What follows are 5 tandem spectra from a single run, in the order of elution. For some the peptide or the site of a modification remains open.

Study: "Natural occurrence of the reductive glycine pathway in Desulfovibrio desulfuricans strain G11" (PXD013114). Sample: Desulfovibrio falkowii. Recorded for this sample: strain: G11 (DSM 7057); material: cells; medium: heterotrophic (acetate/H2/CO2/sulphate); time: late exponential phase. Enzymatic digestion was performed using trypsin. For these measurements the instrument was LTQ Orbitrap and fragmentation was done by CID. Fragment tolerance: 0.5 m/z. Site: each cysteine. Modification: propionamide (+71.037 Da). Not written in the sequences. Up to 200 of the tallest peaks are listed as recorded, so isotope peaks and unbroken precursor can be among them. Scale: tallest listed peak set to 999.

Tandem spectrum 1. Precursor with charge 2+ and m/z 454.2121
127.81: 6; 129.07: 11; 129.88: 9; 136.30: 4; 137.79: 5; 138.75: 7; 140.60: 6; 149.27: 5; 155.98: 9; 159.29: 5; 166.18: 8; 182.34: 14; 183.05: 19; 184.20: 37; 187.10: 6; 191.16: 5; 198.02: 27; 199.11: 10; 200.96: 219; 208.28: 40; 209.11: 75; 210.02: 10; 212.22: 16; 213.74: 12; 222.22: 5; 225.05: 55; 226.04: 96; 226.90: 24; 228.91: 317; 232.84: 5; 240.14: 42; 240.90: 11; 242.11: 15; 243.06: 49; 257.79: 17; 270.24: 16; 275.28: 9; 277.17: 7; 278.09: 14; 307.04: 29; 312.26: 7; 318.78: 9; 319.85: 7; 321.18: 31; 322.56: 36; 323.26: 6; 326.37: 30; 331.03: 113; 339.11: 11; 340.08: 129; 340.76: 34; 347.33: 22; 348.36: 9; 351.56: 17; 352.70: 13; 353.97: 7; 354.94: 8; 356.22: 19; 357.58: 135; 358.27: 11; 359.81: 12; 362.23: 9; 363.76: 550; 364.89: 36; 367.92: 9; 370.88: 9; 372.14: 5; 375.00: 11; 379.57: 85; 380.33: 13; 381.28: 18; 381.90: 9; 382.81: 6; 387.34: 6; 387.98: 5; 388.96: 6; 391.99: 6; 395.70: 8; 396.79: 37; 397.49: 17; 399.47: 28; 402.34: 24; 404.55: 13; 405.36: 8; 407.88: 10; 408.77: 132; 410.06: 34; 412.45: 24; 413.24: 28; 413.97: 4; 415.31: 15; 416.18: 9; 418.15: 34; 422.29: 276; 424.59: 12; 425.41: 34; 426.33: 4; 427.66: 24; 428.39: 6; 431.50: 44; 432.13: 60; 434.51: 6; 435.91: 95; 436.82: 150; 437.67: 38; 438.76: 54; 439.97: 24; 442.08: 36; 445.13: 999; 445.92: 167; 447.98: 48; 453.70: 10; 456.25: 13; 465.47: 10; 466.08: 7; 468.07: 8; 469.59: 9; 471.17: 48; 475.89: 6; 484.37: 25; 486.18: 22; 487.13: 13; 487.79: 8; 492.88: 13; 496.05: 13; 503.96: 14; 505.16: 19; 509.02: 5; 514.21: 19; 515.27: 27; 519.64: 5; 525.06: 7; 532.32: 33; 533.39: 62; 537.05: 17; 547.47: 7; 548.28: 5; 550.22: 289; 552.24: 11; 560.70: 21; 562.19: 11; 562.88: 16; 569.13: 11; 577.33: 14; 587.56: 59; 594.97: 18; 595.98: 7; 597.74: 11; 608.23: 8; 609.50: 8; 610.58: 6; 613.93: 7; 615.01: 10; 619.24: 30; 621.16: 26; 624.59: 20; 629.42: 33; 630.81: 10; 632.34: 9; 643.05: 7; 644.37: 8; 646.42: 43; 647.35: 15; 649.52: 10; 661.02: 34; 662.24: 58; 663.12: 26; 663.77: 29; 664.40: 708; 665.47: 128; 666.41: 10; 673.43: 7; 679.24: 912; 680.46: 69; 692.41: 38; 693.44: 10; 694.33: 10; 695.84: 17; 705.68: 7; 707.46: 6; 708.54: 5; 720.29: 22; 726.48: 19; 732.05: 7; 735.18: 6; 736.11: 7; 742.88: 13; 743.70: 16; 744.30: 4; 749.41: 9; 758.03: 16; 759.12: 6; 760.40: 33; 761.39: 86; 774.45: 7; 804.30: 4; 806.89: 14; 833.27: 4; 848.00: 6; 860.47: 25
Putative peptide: DLEQTCK
ID confidence: strong, 95%
Fragment assignments: 200.96 [a2]; 228.91 [b2]; 321.18 [y2]; 340.08 [b3-H2O or y5++]; 422.29 [y3]; 445.13 [p-H2O++]; 486.18 [b4]; 532.32 [y4-H2O]; 550.22 [y4]; 679.24 [y5]; 761.39 [b6]

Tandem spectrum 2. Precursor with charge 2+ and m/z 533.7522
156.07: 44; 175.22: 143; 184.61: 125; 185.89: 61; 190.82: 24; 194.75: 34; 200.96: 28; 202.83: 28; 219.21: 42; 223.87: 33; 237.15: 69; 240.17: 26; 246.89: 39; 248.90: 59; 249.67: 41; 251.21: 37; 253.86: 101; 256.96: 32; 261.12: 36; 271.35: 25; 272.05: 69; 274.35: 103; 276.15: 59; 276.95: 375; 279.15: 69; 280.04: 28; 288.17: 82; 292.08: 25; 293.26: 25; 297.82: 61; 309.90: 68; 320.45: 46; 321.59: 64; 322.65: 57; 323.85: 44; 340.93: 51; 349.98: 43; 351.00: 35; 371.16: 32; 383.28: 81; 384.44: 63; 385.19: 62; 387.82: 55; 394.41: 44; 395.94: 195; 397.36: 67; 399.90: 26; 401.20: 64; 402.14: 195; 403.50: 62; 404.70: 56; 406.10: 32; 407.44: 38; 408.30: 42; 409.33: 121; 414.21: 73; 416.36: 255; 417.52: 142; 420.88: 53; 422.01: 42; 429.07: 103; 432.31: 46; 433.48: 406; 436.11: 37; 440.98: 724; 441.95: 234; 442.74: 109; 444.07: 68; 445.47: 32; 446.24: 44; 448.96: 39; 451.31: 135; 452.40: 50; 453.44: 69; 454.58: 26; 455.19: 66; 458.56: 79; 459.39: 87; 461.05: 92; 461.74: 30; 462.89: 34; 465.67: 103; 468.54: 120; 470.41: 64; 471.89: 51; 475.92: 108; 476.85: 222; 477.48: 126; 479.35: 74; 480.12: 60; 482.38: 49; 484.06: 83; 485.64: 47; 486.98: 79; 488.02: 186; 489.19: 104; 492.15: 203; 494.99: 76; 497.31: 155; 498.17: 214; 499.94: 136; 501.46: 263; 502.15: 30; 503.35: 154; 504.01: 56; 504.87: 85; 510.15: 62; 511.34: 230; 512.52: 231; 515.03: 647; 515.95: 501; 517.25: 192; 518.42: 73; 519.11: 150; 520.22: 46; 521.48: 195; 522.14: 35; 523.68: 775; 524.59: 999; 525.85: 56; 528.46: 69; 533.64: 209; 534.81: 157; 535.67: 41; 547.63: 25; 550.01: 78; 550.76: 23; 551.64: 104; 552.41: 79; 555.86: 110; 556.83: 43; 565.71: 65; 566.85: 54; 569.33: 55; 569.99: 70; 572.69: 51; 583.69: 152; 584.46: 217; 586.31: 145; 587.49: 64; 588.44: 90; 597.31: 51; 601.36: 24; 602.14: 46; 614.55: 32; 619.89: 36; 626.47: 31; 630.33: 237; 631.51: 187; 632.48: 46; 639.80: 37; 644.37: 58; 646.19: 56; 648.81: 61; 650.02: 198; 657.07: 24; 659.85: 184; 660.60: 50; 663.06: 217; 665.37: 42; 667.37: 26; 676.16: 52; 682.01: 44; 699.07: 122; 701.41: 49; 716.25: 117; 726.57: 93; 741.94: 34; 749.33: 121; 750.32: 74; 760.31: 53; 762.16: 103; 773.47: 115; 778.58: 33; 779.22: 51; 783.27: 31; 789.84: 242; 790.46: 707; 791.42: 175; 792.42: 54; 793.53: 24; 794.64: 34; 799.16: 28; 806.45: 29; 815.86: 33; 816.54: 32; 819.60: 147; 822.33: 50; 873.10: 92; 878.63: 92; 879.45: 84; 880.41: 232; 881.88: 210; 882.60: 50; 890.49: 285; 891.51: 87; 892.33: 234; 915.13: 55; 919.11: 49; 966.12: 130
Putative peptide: unknown

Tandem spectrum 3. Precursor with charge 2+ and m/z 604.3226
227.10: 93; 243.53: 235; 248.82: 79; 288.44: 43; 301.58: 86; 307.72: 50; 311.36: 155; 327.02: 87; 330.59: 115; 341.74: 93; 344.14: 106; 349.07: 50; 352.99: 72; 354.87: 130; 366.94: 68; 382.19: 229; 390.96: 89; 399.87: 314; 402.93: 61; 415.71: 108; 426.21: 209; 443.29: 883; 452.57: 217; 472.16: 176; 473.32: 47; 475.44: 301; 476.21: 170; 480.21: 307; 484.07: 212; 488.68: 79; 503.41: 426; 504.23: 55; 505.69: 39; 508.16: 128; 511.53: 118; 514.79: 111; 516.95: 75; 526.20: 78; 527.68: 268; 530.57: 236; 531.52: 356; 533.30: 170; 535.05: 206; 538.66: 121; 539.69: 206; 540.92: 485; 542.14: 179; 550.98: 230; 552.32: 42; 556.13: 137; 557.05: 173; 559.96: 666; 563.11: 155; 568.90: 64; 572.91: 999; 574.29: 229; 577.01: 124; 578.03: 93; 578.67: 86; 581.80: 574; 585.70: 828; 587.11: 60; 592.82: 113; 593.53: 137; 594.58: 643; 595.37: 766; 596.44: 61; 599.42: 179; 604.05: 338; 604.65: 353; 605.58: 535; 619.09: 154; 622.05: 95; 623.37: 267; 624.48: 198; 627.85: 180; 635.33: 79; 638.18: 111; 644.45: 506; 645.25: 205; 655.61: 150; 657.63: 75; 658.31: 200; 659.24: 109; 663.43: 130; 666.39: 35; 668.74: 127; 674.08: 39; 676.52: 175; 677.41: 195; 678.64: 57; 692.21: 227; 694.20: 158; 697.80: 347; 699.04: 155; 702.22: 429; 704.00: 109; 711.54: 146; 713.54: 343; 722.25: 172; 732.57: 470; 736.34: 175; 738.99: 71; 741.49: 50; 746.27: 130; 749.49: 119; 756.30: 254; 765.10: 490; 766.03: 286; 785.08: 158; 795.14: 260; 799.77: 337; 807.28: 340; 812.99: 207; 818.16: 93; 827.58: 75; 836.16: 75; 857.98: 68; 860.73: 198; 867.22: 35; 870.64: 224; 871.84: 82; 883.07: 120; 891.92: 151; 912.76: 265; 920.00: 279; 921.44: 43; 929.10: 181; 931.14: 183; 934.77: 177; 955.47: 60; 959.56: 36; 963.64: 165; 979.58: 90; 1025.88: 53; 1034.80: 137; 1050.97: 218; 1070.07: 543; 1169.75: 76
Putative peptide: LDDVVYSQLR
ID confidence: very weak, 30%
Could also be: TAGGLYIPDTAK with an M+1 precursor, very weak, 10%; another sequence or form, weak, 60%
Another sequence also explains some of the peaks.
Fragment assignments (top candidate): 288.44 [y2]; 344.14 [b3]; 443.29 [b4]; 503.41 [y4]; 504.23 [y4 isotope]; 595.37 [p-H2O++]; 666.39 [y5]; 979.58 [y8]

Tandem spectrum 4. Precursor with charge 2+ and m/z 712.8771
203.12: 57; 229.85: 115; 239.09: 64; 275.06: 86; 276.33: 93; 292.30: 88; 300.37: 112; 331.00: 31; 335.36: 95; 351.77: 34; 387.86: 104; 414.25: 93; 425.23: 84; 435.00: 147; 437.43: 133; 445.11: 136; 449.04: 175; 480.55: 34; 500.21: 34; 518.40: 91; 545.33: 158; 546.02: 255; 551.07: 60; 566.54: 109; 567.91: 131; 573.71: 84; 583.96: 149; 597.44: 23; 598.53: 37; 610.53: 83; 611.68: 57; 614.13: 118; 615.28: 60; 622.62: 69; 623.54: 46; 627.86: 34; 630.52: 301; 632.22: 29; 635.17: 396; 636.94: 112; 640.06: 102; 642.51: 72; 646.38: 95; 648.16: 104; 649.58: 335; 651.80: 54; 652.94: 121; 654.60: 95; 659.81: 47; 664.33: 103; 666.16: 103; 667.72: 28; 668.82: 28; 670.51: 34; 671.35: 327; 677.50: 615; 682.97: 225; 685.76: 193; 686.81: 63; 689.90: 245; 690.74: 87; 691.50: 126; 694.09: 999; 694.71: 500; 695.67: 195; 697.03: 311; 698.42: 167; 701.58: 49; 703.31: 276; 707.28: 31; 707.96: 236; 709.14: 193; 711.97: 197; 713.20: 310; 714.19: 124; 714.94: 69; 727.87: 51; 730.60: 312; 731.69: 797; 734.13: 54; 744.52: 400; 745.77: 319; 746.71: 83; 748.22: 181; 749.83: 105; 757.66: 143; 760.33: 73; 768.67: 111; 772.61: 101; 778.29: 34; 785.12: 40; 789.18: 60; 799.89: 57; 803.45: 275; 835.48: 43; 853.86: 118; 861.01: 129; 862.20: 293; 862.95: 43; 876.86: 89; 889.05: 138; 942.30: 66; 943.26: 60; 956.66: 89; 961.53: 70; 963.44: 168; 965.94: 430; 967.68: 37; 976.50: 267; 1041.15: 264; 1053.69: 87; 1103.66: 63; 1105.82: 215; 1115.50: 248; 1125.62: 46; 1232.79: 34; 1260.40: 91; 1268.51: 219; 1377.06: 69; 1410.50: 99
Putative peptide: GVYENPAGTLLYK
ID confidence: strong, 90%
Fragment assignments: 292.30 [a3 or y2-H2O]; 449.04 [b4]; 546.02 [b5-NH3]; 632.22 [a6]; 635.17 [y11++]; 694.09 [y6]; 760.33 [a8]; 976.50 [y9]; 1115.50 [b11]; 1268.51 [y11]

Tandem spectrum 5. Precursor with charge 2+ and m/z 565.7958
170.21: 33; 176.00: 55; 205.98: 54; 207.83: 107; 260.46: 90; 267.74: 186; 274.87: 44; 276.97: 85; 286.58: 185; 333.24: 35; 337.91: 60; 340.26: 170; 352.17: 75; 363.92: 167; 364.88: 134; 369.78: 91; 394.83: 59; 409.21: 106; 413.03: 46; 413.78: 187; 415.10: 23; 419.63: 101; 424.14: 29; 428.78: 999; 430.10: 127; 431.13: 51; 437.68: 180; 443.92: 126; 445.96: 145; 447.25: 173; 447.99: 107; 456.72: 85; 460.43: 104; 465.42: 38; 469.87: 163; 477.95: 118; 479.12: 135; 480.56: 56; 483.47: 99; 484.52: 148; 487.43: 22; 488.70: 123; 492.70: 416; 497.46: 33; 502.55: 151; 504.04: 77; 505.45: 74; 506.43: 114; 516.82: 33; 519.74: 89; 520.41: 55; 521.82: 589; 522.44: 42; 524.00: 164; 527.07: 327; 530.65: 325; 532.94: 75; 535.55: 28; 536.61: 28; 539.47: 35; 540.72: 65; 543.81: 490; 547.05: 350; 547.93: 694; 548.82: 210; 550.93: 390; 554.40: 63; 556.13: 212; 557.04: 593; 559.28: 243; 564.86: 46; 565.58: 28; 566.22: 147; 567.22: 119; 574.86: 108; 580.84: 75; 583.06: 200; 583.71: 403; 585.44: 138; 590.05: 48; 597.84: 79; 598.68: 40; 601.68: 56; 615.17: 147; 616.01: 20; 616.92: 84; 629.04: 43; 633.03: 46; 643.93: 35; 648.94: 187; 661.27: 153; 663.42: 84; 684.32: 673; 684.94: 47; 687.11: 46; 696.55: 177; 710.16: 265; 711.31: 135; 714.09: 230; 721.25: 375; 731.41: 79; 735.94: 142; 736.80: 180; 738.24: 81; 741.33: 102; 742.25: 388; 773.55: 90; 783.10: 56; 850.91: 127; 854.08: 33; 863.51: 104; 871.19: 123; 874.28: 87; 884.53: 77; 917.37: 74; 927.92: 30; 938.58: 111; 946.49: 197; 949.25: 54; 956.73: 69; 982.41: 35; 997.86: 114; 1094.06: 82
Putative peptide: DMTVPGILER
ID confidence: moderate, 70%
Could also be: another sequence or form, very weak, 30%
Fragment assignments: 557.04 [p-H2O++]; 583.06 [b6-H2O]; 684.32 [y6]; 714.09 [b7]; 884.53 [y8]